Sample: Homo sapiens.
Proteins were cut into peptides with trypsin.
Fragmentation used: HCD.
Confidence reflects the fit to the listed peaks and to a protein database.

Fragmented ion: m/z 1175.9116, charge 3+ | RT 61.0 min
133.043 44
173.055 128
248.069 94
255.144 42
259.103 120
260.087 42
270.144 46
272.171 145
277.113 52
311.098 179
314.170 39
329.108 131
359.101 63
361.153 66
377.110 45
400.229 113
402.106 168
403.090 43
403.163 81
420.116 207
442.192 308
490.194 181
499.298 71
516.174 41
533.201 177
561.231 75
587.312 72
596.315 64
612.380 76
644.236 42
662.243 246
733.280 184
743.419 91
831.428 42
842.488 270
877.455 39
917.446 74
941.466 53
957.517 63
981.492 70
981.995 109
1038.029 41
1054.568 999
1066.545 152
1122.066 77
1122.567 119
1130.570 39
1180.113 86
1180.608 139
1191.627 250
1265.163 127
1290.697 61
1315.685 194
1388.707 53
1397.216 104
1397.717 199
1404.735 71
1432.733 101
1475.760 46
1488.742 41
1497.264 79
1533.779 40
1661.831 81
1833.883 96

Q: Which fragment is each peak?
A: 272.17 y2+ | 400.23 y3+ | 499.30 y4+ | 612.38 y5+ | 743.42 y6+ | 842.49 y7+ | 957.52 y8+ | 1054.57 y9+ | 1191.63 y10+ | 596.32 y10++ | 1290.70 y11+ | 1404.74 y12+ | 1533.78 y13+ | 1661.83 y14+ | 831.43 y14++ | 1833.88 y16+ | 917.45 y16++ | 981.49 y17++ | 1038.03 y18++ | 1066.55 y19++ | 1130.57 y20++ | 1180.11 y21++ | 1265.16 y23++ | 1315.69 y24++ | 1397.22 y25++ | 1432.73 y26++ | 1497.26 y27++ | 173.06 b1+ | 260.09 b2+ | 420.12 b3+ | 533.20 b4+ | 662.24 b5+ | 733.28 b6+ | 255.14 y2-NH3+ | 587.31 y10-H2O++ | 1122.07 y20-NH3++ | 1388.71 y25-NH3++ | 1488.74 y27-NH3++ | 402.11 b3-H2O+ | 644.24 b5-H2O+ | 248.07 internal SC[+57.0215] | 314.17 internal LEA | 361.15 internal SC[+57.0215]L | 403.16 internal C[+57.0215]LE | 490.19 internal SC[+57.0215]LE | 133.04 C(cam) immonium | 982.00 y17++ iso1 | 1122.57 y20-NH3++ iso1 | 1180.61 y21++ iso1 | 1397.72 y25++ iso1

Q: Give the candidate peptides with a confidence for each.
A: [+43.0058]-ESC[+57.0215]LEAYTGIVQGLKGDQENVHPDVMLVQPR [almost certain]

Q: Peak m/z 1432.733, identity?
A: m/z 1432.733, ion y26++, the last 26 residues (AYTGIVQGLKGDQENVHPDVMLVQPR), charge 2+.

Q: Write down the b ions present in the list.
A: b1, b2, b3, b4, b5 and b6.

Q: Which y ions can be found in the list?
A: y2, y3, y4, y5, y6, y7, y8, y9, y10, y11, y12, y13, y14, y16, y17, y18, y19, y20, y21, y23, y24, y25, y26 and y27.